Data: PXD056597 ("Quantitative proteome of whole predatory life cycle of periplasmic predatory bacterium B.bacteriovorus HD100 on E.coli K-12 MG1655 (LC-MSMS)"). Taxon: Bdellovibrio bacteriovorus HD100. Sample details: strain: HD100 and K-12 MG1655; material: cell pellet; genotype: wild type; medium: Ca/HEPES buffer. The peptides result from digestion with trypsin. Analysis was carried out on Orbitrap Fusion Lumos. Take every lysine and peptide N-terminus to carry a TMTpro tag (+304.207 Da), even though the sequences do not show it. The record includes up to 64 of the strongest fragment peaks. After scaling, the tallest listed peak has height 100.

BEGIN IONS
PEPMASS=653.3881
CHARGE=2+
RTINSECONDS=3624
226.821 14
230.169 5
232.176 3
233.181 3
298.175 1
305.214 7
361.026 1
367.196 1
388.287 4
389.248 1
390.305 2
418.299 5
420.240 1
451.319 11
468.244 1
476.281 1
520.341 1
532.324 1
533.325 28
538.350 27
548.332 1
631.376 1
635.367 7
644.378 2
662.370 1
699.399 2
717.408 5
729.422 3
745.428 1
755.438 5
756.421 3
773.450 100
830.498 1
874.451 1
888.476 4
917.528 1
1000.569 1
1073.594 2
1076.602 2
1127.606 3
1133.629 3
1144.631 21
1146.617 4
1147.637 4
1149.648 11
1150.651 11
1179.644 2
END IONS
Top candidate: IDPSISTIR (very high, 99%)
Formula: C51[13C]7H101N13[15N]2O18
Monoisotopic mass: 1304.7625 Da
Precursor mass error: -0.6 ppm
Matched intensity: 53%
Cleavages seen: 5 of 8
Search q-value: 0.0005
Protein match: Uncharacterized protein (Bd0221, Q6MR77)
Precursor neutral mass: 1304.762 Da
Ions assigned:
* 298.175 = PSI internal
* 305.214 = whole tag
* 389.248 = y3
* 390.305 = a1
* 418.299 = b1
* 476.281 = y4
* 533.325 = b2
* 644.378 = p-18^2
* 699.399 = b4-18
* 717.408 = b4
* 755.438 = y7-18
* 756.421 = y7-17
* 773.450 = y7
* 830.498 = b5
* 888.476 = y8
* 917.528 = b6
* 1000.569 = b7-18